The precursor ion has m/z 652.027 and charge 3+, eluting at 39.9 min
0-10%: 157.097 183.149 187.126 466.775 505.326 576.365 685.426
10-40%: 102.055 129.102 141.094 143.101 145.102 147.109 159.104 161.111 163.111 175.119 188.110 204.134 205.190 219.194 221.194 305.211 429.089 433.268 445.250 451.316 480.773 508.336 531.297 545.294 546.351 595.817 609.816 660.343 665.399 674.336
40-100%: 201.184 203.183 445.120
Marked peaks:
451.316 y1
508.336 y2
433.268 b1
546.351 b2
480.773 b5++
545.294 b6++
609.816 b7++
674.336 b8++
685.426 b3-NH3
102.055 immonium E
305.211 intact tag
Leading candidate: [iTRAQ8plex]-QLREEEEEVGK[iTRAQ8plex] (0.99)
Modified residues: an iTRAQ 8-plex tag on the N-terminus and an iTRAQ 8-plex tag on K11; Calculated mass: 1953.0628 Da; Backbone bonds with an ion: 8 of 10; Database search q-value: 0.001; Protein match: Coiled-coil domain containing 12 (Predicted), isoform CRA_a (Ccdc12, A6I3G1); Protein positions: 43-53

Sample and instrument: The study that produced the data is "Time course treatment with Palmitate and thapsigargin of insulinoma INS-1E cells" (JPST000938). The sample originates from Rattus rattus. The sample: material: INS-1E insulinoma cells; strain: INS-1E. The proteins had been digested by trypsin. Instrument and fragmentation method: LTQ Orbitrap Velos, HCD.